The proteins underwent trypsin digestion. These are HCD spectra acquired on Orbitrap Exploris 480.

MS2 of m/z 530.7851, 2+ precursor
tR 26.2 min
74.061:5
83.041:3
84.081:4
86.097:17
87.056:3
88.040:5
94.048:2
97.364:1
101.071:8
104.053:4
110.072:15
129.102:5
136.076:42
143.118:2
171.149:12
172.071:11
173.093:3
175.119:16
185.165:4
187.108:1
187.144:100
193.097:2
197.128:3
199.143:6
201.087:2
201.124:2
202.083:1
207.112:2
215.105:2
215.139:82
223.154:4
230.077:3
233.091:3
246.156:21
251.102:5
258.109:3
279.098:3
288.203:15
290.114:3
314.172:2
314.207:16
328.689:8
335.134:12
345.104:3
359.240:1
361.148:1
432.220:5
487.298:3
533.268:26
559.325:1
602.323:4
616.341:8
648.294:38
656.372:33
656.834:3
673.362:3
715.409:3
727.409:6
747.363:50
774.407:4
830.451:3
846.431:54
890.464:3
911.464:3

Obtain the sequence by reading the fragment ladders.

The precursor at m/z 530.7851 with charge 2+ has a neutral mass of 1059.556 Da.

y ladder, read from the C-terminal end, beginning with water plus a proton (19.018):
y1 175.119: +156.101 = R
y2 246.156: +71.037 = A
y? 432.220: +186.064 = a gap that could be W, or A + D, or E + G
y? 533.268: +101.048 = T
y? 648.294: +115.026 = D
y? 747.363: +99.069 = V
y? 846.431: +99.068 = V
Beyond the last y ion, up to the whole peptide (MH+): 214.13 = a gap that could be L/I + T

The b ions, taken from the N-terminus, build up from a proton (1.007):
b2 215.139: +214.132 = a gap that could be L/I + T
b3 314.207: +99.068 = V

Reading, N- to C-terminus: [gap 214.132]VVDT[gap 186.064]AR (unresolved stretches are given as masses).

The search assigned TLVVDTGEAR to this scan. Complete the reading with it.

214.132 = TL (calculated 214.132)
186.064 = GE (calculated 186.064)
Total: 1059.556 Da calculated, 1059.556 Da from the precursor.

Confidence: 99%
Explained peaks: 74.06 a1+ | 86.10 imm. L/I | 88.04 imm. D | 171.15 VV-CO internal | 173.09 EA-CO internal | 175.12 y1+ | 187.14 a2+ | 197.13 b2-H2O+ | 199.14 VV internal | 201.09 EA internal | 215.14 b2+ | 246.16 y2+ | 258.11 GEA internal | 314.17 VVD internal | 314.21 b3+ | 432.22 y4+ | 533.27 y5+ | 648.29 y6+ | 747.36 y7+ | 846.43 y8+